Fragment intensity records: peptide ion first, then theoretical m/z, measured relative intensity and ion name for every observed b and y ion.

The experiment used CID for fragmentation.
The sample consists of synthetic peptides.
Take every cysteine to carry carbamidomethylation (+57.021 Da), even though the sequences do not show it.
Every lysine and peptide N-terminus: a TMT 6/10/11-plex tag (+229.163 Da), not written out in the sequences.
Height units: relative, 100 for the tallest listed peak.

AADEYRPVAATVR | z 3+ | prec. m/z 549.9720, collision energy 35
[175.119, 4] y1
[301.207, 2] b1
[357.219, 3] y7(2+)
[372.244, 3] b2
[435.269, 2] y8(2+)
[446.272, 3] y4
[468.243, 31] b6(2+)
[487.271, 53] b3
[517.309, 100] y5
[566.303, 2] b8(2+)
[581.322, 72] y10(2+)
[601.822, 5] b9(2+)
[616.314, 66] b4
[637.341, 9] b10(2+)
[638.836, 1] y11(2+)
[674.354, 5] y12(2+)
[687.864, 25] b11(2+)
[713.430, 37] y7
[737.399, 21] b12(2+)
[779.377, 4] b5

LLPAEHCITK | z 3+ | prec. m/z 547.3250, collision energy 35
[343.254, 3] b1
[375.723, 4] y4(2+)
[376.276, 20] y1
[444.252, 34] y5(2+)
[445.768, 73] b6(2+)
[456.338, 10] b2
[477.323, 75] y2
[508.773, 2] y6(2+)
[525.784, 100] b7(2+)
[582.326, 29] b8(2+)
[590.407, 60] y3
[592.818, 6] y8(2+)
[624.428, 19] b4
[632.850, 5] b9(2+)
[649.360, 3] y9(2+)
[750.438, 46] y4
[753.471, 50] b5
[887.497, 2] y5
[890.530, 9] b6

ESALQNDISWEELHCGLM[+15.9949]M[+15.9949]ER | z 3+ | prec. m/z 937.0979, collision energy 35
[517.282, 22] b3
[533.217, 22] y8(2+)
[630.366, 33] b4
[758.425, 44] b5
[768.338, 33] y6
[855.358, 33] y13(2+)
[872.468, 22] b6
[911.900, 33] y14(2+)
[941.463, 22] b14(2+)
[987.494, 100] b7
[1021.478, 56] b15(2+)
[1049.989, 11] b16(2+)
[1065.427, 44] y8
[1100.578, 78] b8
[1106.531, 44] b17(2+)
[1178.511, 11] y9
[1180.048, 22] b18(2+)
[1187.611, 56] b9
[1307.554, 11] y10
[1318.087, 22] b20(2+)
[1373.690, 22] b10
[1502.732, 11] b11
[1631.775, 22] b12
[1744.859, 33] b13

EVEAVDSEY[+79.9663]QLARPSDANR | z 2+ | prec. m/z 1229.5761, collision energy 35
[359.213, 3] b1
[360.199, 8] y3
[458.281, 6] b2
[475.226, 1] y4
[587.324, 15] b3
[658.361, 11] b4
[659.311, 15] y6
[750.336, 3] y12(2+)
[757.429, 10] b5
[793.852, 1] y13(2+)
[815.412, 2] y7
[851.365, 1] y14(2+)
[872.456, 100] b6
[886.449, 3] y8
[936.418, 2] y16(2+)
[948.951, 1] b14(2+)
[959.488, 3] b7
[992.467, 2] b15(2+)
[999.533, 2] y9
[1000.939, 1] y17(2+)
[1049.980, 1] b16(2+)
[1050.473, 11] y18(2+)
[1085.499, 3] b17(2+)
[1088.531, 10] b8
[1127.592, 5] y10
[1142.520, 6] b18(2+)
[1331.561, 3] b9
[1370.621, 7] y11
[1459.619, 3] b10
[1499.664, 2] y12
[1572.703, 4] b11
[1586.696, 45] y13
[1643.740, 6] b12
[1701.723, 9] y14
[1799.841, 14] b13
[1800.791, 8] y15
[1871.828, 4] y16
[1983.926, 3] b15

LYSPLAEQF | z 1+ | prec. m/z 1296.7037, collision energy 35
[506.318, 23] b2
[593.350, 46] b3
[690.402, 2] b4
[704.361, 18] y6
[791.393, 5] y7
[803.486, 43] b5
[874.524, 57] b6
[954.457, 3] y8
[1003.566, 100] b7
[1131.625, 80] b8

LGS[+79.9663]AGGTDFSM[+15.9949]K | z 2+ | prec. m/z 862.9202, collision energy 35
[343.254, 16] b1
[376.276, 36] y1
[400.276, 13] b2
[487.247, 6] y6(2+)
[523.311, 11] y2
[544.268, 3] y8(2+)
[567.274, 4] b3
[610.343, 14] y3
[638.311, 2] b4
[691.797, 5] y11(2+)
[695.333, 11] b5
[752.354, 12] b6
[757.412, 100] y4
[853.402, 84] b7
[872.439, 12] y5
[968.429, 64] b8
[973.486, 11] y6
[1030.508, 19] y7
[1087.529, 23] y8
[1115.497, 6] b9
[1158.566, 69] y9
[1202.529, 4] b10
[1325.565, 2] y10
[1349.565, 11] b11
[1382.586, 5] y11

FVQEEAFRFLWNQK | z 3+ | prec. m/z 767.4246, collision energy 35
[376.276, 20] y1
[377.239, 27] b1
[476.307, 22] b2
[504.334, 18] y2
[604.366, 25] b3
[610.859, 8] y7(2+)
[618.377, 55] y3
[684.393, 15] y8(2+)
[692.367, 10] b9(2+)
[719.911, 100] y9(2+)
[733.408, 40] b4
[748.909, 12] b10(2+)
[784.433, 60] y10(2+)
[804.457, 43] y4
[841.948, 10] b11(2+)
[848.954, 22] y11(2+)
[862.451, 45] b5
[898.970, 18] b12(2+)
[912.983, 43] y12(2+)
[917.541, 20] y5
[933.488, 30] b6
[962.999, 88] b13(2+)
[1064.609, 60] y6
[1080.556, 10] b7
[1220.710, 8] y7
[1236.657, 2] b8
[1367.779, 5] y8

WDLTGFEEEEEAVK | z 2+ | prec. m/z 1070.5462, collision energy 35
[376.276, 47] y1
[416.250, 19] b1
[475.344, 22] y2
[531.276, 100] b2
[531.779, 16] y7(2+)
[546.381, 33] y3
[596.301, 1] y8(2+)
[644.361, 21] b3
[675.424, 21] y4
[745.408, 29] b4
[802.430, 26] b5
[804.466, 17] y5
[805.412, 9] y12(2+)
[933.509, 24] y6
[949.498, 26] b6
[1078.541, 20] b7
[1191.594, 30] y8
[1207.583, 20] b8
[1336.626, 29] b9
[1338.663, 20] y9
[1395.684, 52] y10
[1465.668, 24] b10
[1496.732, 40] y11
[1594.711, 29] b11
[1609.816, 48] y12
[1665.748, 16] b12
[1724.843, 16] y13
[1764.817, 31] b13